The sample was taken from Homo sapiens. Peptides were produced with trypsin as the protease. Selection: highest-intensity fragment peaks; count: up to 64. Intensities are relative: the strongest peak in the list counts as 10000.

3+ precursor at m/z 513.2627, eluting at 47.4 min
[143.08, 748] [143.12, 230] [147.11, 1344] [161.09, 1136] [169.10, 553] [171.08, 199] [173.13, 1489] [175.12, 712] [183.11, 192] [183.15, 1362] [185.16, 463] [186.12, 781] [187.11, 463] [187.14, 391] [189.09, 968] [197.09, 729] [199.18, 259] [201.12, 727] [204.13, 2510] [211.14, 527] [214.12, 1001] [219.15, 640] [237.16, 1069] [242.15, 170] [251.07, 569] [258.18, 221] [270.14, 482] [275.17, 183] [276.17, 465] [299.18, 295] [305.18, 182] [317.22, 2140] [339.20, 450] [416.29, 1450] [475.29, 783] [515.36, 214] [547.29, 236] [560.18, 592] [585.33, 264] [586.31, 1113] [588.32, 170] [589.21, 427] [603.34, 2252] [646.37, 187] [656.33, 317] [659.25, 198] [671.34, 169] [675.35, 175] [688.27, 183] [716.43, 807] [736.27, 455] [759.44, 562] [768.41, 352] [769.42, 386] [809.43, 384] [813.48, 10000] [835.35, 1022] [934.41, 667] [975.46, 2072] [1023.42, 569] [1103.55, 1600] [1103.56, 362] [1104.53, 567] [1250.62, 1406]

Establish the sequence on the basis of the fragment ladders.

A precursor at m/z 513.2627 with charge 3+ means a neutral mass of 1536.766 Da.

y series, read from the C-terminus, starting from water plus a proton (19.018):
y1 147.11: +128.09 = K
y2 204.13: +57.02 = G
y3 317.22: +113.09 = L/I
y4 416.29: +99.07 = V
y5 515.36: +99.07 = V
y 975.46: +460.10 = a gap, not read here
y 1103.56: +128.10 = K
y 1250.62: +147.06 = F
From the last y ion to the whole peptide (MH+): 287.15 = maybe M + R; order not shown

From a start of one proton (1.007), the b ions read from the N-terminal end:
b2 189.09: +188.08 = maybe S + T; order not shown
b 1023.42: +834.33 = a gap, not read here

Joining the ladders at b 189.09 and y 1250.62: 99.07 = V

Together the steps give (188.08 Da)VFK(460.10 Da)VVLGK, with each open stretch written as its mass. Leu and Ile weigh the same, so both are written L.

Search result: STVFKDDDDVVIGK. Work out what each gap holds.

The gap of 188.08 is ST, calculated 188.080.
The gap of 460.10 is DDDD, calculated 460.108.
The whole peptide comes to 1536.767 Da, against 1536.766 measured.

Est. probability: 0.99
Explained peaks: 147.11 y1+, 204.13 y2+, 317.22 y3+, 416.29 y4+, 515.36 y5+, 258.18 y5++, 975.46 y9+, 1103.56 y10+, 1250.62 y11+, 675.35 y12++, 189.09 b2+, 1023.42 b9+, 186.12 y2-H2O+, 187.11 y2-NH3+, 171.08 b2-H2O+, 270.14 b3-H2O+, 161.09 a2+